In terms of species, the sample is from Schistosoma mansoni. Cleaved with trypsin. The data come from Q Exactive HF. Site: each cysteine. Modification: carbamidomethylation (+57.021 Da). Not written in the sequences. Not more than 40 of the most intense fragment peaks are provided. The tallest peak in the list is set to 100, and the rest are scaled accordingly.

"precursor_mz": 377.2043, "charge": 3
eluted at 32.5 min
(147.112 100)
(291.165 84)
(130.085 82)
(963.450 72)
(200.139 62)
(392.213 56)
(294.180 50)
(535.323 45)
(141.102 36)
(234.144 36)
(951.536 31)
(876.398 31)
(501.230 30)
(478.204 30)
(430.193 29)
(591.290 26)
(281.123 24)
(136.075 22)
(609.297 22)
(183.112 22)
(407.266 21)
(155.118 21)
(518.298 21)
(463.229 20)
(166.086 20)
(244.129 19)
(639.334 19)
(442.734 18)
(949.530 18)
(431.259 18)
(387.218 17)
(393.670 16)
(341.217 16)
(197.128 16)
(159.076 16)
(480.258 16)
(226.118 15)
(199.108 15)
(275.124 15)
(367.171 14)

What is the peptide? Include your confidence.
NIETHQIFK (very strong, 99%)

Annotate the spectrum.
130.09  y1-NH3+
147.11  y1+
200.14  a2+
294.18  y2+
367.17  int. THQ
387.22  y6++
407.27  y3+
442.73  y7-H2O++
480.26  int. THQI
518.30  y4-NH3+
535.32  y4+
Likely also present: ADDKAPEVHHFEITGSK, charge 5, m/z 376.99; its peaks: y2+ 234.14, y3+ 291.17, y4+ 392.21, b4+ 430.19, b5+ 501.23, b9+ 963.45